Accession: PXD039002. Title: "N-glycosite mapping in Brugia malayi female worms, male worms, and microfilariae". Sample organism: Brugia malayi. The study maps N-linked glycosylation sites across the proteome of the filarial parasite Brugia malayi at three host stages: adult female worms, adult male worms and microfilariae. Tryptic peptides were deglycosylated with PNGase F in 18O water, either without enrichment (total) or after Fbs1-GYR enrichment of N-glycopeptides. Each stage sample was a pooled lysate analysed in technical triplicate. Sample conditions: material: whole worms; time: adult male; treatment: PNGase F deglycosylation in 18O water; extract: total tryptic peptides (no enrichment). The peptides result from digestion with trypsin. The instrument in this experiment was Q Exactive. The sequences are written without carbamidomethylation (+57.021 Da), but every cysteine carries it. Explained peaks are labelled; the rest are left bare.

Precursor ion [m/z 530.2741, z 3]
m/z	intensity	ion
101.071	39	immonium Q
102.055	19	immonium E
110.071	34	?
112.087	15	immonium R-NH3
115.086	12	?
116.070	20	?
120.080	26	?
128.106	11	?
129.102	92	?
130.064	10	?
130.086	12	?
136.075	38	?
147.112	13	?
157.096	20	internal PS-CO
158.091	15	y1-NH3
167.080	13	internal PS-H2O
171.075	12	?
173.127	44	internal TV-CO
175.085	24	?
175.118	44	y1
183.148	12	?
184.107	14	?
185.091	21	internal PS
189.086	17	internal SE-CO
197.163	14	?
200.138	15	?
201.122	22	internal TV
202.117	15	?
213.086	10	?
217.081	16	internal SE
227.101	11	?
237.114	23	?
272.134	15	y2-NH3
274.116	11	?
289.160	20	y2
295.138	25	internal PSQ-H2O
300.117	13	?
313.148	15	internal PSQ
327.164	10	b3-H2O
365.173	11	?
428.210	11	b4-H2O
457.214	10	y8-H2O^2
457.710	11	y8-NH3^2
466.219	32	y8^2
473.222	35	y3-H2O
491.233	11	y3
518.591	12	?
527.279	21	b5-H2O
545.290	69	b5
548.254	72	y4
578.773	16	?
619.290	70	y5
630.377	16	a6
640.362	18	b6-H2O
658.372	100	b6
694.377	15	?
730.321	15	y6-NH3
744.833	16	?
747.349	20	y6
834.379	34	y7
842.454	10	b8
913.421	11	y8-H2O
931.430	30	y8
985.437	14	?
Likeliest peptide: KSETVIPSQAGW(ox)NR [90%]
Molecular formula: C68H109N21O23
Error: -0.0 ppm
Share of listed intensity explained: 65%
Protein match: BMA-UNC-87, isoform b (Bma-unc-87, A0A5S6PJF5)
Residues: 323-336
Species: Brugia malayi
Precursor neutral mass: 1587.800 Da